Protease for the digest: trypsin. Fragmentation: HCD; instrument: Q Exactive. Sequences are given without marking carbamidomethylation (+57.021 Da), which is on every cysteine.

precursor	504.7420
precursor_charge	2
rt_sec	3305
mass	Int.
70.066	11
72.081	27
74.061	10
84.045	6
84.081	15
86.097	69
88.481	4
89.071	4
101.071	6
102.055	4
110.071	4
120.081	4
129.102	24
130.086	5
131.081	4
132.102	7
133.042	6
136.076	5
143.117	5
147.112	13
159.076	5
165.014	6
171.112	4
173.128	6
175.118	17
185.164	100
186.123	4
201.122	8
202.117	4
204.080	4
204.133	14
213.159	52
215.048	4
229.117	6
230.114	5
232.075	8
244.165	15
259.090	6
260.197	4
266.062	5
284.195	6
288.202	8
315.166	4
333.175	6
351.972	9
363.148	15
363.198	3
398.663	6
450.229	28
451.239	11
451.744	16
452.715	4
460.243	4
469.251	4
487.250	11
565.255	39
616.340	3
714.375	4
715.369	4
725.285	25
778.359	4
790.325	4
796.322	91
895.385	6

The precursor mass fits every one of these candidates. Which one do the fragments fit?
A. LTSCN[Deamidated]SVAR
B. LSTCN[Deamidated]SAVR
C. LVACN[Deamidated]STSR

C, peptide LVACN[Deamidated]STSR.

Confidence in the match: 99%
Peak annotations:
72.081  imm(V)
74.061  imm(T)
86.097  imm(L/I)
133.042  imm(C(cam))
143.117  internal VA-CO
171.112  internal VA
175.118  y1
185.164  a2
204.080  internal AC-CO
213.159  b2
232.075  internal AC
284.195  b3
363.148  y6++
363.198  y3
398.663  y7++
450.229  y4
565.255  y5
725.285  y6
796.322  y7
895.385  y8